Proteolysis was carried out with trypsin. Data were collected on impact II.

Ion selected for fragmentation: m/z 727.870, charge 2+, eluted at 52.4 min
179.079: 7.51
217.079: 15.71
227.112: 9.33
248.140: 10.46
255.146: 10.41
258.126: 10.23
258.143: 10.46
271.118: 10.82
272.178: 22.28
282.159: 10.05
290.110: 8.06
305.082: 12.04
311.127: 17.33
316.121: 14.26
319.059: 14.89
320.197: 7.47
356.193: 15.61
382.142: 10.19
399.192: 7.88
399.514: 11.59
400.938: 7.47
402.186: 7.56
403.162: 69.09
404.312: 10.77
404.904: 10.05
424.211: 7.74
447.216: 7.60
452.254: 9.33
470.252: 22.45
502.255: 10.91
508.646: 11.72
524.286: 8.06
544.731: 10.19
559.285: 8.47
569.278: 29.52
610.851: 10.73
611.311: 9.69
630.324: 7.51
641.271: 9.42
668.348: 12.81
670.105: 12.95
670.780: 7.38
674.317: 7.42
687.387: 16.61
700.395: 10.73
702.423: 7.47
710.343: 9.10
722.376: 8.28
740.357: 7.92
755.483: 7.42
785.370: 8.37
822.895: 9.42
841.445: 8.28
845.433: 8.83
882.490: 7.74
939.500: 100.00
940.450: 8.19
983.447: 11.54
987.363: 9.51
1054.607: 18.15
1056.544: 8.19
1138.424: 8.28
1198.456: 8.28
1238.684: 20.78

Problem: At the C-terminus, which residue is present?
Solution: Arginine (R).

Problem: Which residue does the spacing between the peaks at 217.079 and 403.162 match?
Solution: A difference of 186.083 is observed; it matches tryptophan (W), residue mass 186.079.

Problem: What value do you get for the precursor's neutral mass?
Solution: 1453.725 Da, i.e. (m/z − 1.00728) × 2.

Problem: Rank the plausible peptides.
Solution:
1) SEWIGTLVEQHR, 0.99

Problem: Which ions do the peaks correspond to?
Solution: y4 569.278 | y5 668.348 | y7 882.490 | y8 939.500 | y8 2+ 470.252 | y10 1238.684 | b2 217.079 | b3 403.162 | b6 674.317 | y10-NH3 2+ 611.311

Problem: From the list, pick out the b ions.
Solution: b2, b3 and b6.

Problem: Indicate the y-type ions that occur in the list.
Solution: y4, y5, y7, y8 and y10.

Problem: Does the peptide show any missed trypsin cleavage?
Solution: None were missed.

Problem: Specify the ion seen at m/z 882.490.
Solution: m/z 882.490 is y7: the last 7 residues (TLVEQHR), charge 1+.